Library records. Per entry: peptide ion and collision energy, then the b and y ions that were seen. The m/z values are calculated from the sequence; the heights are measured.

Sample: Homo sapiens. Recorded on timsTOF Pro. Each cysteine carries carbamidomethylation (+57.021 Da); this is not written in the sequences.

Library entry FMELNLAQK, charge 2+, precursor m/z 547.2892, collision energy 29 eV
275.171, 0.56 y2+; 279.116, 0.74 b2+; 346.208, 0.50 y3+; 408.159, 0.65 b3+; 459.293, 0.21 y4+;
521.243, 0.23 b4+; 573.336, 0.27 y5+; 686.420, 0.71 y6+; 815.462, 1.00 y7+; 946.503, 0.44 y8+

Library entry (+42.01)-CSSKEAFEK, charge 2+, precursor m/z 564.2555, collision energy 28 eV
203.048, 0.53 b1+; 276.155, 0.36 y2+; 290.081, 1.00 b2+; 377.113, 0.66 b3+; 751.398, 0.94 y6+;
852.356, 0.63 b7+

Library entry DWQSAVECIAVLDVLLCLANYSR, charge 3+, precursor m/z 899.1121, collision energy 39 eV
302.114, 0.70 b2+; 430.172, 0.40 b3+; 442.208, 0.27 y7++; 498.750, 0.43 y8++; 517.204, 0.75 b4+;
539.257, 0.17 y4+; 588.241, 0.63 b5+; 610.294, 0.76 y5+; 687.310, 0.52 b6+; 723.378, 0.46 y6+;
816.352, 0.69 b7+; 883.409, 0.51 y7+; 976.383, 0.52 b8+; 996.493, 0.56 y8+; 1109.577, 0.59 y9+;
1160.504, 0.24 b10+; 1208.646, 1.00 y10+; 1323.673, 0.65 y11+

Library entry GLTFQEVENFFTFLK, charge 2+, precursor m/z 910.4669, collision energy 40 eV
407.265, 1.00 y3+; 419.229, 0.37 b4+; 508.313, 0.45 y4+; 547.287, 0.50 b5+; 655.381, 0.28 y5+;
676.330, 0.62 b6+; 775.398, 0.09 b7+; 916.493, 0.50 y7+; 1045.535, 0.16 y8+; 1144.604, 0.26 y9+;
1273.646, 0.58 y10+

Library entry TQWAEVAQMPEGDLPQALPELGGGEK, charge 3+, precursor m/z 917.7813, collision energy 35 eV
390.198, 0.28 y4+; 786.399, 0.70 y8+; 914.437, 0.85 b8+; 919.454, 1.00 y18++; 983.483, 0.18 y19++;
1068.536, 0.48 y21++; 1133.057, 0.55 y22++; 1261.615, 0.96 y24++

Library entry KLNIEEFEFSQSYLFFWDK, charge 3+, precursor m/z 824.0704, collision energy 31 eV
448.219, 0.78 y3+; 502.258, 1.00 b8++; 595.287, 0.63 y4+; 598.356, 0.30 b5+; 619.309, 0.86 b10++;
683.338, 0.66 b11++; 727.398, 0.51 b6+; 742.356, 0.27 y5+; 798.872, 0.66 y12++; 808.386, 0.79 b13++;
855.440, 0.54 y6+; 864.928, 0.52 b14++; 874.467, 0.68 b7+; 1003.509, 0.75 b8+; 1018.503, 0.27 y7+;
1105.535, 0.76 y8+; 1150.578, 0.73 b9+

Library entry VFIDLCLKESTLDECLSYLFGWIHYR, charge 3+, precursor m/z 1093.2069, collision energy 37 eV
475.241, 0.43 y3+; 767.895, 1.00 b13++; 861.454, 0.16 b7+; 912.431, 0.40 b15++; 978.494, 0.59 y7+;
986.475, 0.29 y15++; 1345.648, 0.61 b22++

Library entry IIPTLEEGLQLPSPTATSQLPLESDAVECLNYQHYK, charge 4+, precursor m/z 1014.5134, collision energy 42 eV
447.235, 0.46 y3+; 538.360, 0.46 b5+; 667.403, 0.05 b6+; 712.835, 0.44 y11++; 770.348, 0.37 y12++;
796.445, 1.00 b7+; 852.400, 0.37 y6+; 853.467, 0.05 b8+; 878.386, 0.39 y14++; 965.484, 0.39 y7+;
966.551, 0.25 b9+; 983.454, 0.68 y16++; 1039.996, 0.64 y17++; 1094.609, 0.33 b10+; 1104.026, 0.38 y18++;
1125.515, 0.13 y8+; 1147.542, 0.28 y19++; 1207.693, 0.41 b11+; 1233.584, 0.33 y21++; 1424.663, 0.38 y11+;
1424.677, 0.35 y25++; 1481.219, 0.70 y26++

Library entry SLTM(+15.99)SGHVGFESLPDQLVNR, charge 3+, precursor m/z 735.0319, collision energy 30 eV
289.162, 0.25 y2+; 302.171, 0.22 b3+; 388.230, 0.29 y3+; 421.230, 0.97 y7++; 443.708, 0.38 b9++;
477.772, 0.13 y8++; 501.314, 0.11 y4+; 517.242, 0.34 b10++; 521.288, 0.22 y9++; 536.238, 0.19 b5+;
581.763, 0.38 b11++; 593.260, 0.20 b6+; 625.280, 0.13 b12++; 629.373, 0.28 y5+; 681.822, 0.20 b13++;
730.319, 0.12 b7+; 730.348, 0.17 b14++; 744.400, 0.21 y6+; 829.387, 0.17 b8+; 841.453, 1.00 y7+;
851.891, 0.19 b16++; 877.945, 0.32 y16++; 886.409, 0.20 b9+; 908.433, 0.05 b17++; 951.462, 0.10 y17++;
954.537, 0.20 y8+; 1001.986, 0.15 y18++; 1014.988, 0.10 b19++; 1033.477, 0.10 b10+; 1041.569, 0.11 y9+;
1162.520, 0.20 b11+; 1170.611, 0.11 y10+; 1249.552, 0.07 b12+; 1362.636, 0.10 b13+

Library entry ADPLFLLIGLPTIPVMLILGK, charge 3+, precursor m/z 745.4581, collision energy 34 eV
435.778, 1.00 y8++; 544.277, 0.24 b5+; 657.361, 0.59 b6+; 773.495, 0.06 y7+; 870.548, 0.43 y8+;
883.529, 0.56 b8+; 940.550, 0.43 b9+; 983.632, 0.40 y9+

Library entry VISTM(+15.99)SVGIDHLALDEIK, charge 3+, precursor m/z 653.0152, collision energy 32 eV
260.197, 0.31 y2+; 300.192, 0.29 b3+; 389.239, 0.16 y3+; 401.239, 0.21 b4+; 504.266, 0.29 y4+;
527.282, 0.70 y9++; 548.275, 0.29 b5+; 578.787, 0.41 b11++; 612.335, 1.00 y11++; 617.350, 0.43 y5+;
635.307, 0.25 b6+; 661.869, 0.24 y12++; 688.388, 0.03 y6+; 705.385, 0.36 y13++; 778.903, 0.59 y14++;
784.903, 0.33 b15++; 801.472, 0.13 y7+; 829.427, 0.37 y15++; 849.424, 0.20 b16++; 872.943, 0.79 y16++;
929.485, 0.29 y17++; 938.531, 0.20 y8+; 1053.557, 0.04 y9+; 1166.642, 0.12 y10+; 1223.663, 0.10 y11+;
1322.731, 0.38 y12+; 1409.763, 0.23 y13+